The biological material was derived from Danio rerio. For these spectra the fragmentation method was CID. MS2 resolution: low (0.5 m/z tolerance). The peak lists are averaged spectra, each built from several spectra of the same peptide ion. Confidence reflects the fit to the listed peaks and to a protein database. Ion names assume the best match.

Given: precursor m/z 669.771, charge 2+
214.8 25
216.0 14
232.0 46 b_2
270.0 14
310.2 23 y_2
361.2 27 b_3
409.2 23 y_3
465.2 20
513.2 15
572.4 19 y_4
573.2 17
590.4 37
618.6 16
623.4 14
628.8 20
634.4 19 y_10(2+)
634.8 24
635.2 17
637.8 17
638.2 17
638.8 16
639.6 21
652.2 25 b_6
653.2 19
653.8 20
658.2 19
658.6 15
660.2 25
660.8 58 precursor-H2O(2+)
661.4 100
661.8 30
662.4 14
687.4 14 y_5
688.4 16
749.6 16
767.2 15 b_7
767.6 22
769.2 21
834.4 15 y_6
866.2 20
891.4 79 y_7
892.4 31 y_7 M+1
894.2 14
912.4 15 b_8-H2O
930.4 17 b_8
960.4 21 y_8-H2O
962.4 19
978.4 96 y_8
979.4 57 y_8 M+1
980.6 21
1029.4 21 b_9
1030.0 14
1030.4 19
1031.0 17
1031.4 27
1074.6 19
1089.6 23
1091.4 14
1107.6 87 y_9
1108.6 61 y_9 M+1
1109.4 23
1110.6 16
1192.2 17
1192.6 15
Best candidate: AC(+57.02)ESGM(+15.99)DYVYK
Posterior probability: 0.99
Close rivals: none found
Formula: C56H83N13O21S2 | Calculated monoisotopic mass: 1337.5268 Da | Intensity explained: 46%